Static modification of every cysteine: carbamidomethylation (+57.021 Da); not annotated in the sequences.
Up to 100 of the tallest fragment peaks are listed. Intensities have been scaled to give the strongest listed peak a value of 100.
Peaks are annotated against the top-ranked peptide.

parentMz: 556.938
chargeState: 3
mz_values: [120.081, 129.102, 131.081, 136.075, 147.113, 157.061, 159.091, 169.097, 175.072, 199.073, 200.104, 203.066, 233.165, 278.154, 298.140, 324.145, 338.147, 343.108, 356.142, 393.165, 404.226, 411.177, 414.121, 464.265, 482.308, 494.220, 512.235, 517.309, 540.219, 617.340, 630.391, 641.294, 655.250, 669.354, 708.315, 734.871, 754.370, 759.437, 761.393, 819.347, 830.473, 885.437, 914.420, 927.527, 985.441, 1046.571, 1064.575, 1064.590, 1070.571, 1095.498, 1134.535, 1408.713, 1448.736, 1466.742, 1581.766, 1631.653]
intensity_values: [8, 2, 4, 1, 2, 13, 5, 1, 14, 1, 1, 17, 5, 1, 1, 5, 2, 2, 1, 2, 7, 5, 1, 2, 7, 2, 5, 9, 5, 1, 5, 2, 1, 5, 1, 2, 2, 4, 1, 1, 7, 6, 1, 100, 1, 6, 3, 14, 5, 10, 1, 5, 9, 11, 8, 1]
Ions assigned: 404.226 [y3 +QTR] | 517.309 [y4 +I] | 630.391 [y5 +I] | 759.437 [y6 +E] | 830.473 [y7 +A] | 927.527 [y8 +P] | 464.265 [y8++] | 1064.590 [y9 +H] | 669.354 [y11++ +SW] | 1466.742 [y12 +E] | 1581.766 [y13 +D] | 203.066 [b2 +SD] | 1046.571 [y9-H2O] | 1448.736 [y12-H2O] | 175.072 [a2] | 169.097 [internal-PA] | 298.140 [internal-PAE] | 324.145 [internal-WH] | 393.165 [internal-SWH-H2O] | 411.177 [internal-SWH] | 540.219 [internal-ESWH] | 159.091 [imm. W]
ID: SDESWHPAEIIQTR (0.99)
Chemical formula: C72H109N21O25
Theoretical neutral mass: 1667.7903 Da
Explained intensity: 70%
Bond coverage: 10 of 13
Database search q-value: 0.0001

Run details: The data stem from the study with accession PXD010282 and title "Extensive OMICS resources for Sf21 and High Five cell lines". Species in the dataset: Spodoptera frugiperda and Trichoplusia ni. Sample conditions: strain: High Five; material: cells; extract: tryptic peptides, high pH reversed-phase prefractionated; method: MaxQuant Andromeda peak list, HCD FTMS. Digestion of the proteins employed trypsin. These are deconvoluted peaks, so an ion of higher charge, the precursor included, can appear at its 1+ m/z.